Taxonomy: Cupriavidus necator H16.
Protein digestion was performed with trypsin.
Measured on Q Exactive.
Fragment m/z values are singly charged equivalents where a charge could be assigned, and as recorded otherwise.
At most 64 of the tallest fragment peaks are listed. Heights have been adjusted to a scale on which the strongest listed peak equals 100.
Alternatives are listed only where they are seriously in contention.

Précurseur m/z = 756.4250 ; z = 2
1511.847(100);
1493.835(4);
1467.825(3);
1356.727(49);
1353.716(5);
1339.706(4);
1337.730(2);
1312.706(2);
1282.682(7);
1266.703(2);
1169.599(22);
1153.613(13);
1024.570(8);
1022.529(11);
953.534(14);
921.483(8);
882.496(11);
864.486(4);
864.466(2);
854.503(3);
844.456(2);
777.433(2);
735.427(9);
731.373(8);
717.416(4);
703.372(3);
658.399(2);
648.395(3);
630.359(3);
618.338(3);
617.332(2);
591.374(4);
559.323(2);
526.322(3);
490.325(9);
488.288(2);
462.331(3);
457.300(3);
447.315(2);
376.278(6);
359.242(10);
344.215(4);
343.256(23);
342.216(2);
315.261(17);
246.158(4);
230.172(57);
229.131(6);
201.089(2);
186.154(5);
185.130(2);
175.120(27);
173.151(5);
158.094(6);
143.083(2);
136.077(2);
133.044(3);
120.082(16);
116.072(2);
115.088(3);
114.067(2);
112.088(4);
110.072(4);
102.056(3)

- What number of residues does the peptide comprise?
  Peptide length = 12 residues.

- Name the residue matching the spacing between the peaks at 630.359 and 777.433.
  The peaks are 147.074 apart, matching phenylalanine (F) with residue mass 147.068.

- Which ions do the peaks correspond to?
    102.06 imm(E)
  112.09 imm(R-NH3)
  115.09 int AA-CO
  120.08 imm(F)
  143.08 int AA
  158.09 y1-NH3+
  175.12 y1+
  185.13 int IA
  201.09 int AE
  229.13 y2-NH3+
  230.17 intact tag
  246.16 y2+
  315.26 a1+
  342.22 y3-NH3+
  343.26 b1+
  359.24 y3+
  462.33 a2+
  488.29 y4+
  490.33 b2+
  559.32 y5+
  591.37 b3+
  630.36 y6+
  648.40 b4+
  717.42 b5-H2O+
  735.43 b5+
  777.43 y7+
  854.50 a6+
  864.47 y8+
  864.49 b6-H2O+
  882.50 b6+
  921.48 y9+
  953.53 b7+
  1022.53 y10+
  1024.57 b8+
  1153.61 b9+
  1169.60 y11+
  1266.70 b10+
  1337.73 b11+
  1511.85 precursor+

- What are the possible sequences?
  [TMT6plex]-LFTGSFAAEIAR (0.99)

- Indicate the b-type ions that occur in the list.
  b1, b2, b3, b4, b5, b6, b7, b8, b9, b10 and b11.

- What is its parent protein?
  Glutathione S-transferase (H16_A0252, Q0KF17), residues 35 to 46.

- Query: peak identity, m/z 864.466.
  Peak m/z 864.466 -> y8+: the last 8 residues (SFAAEIAR), charge 1+.

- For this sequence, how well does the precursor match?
  The error is +0.5 ppm relative to the theoretical m/z of 756.4246.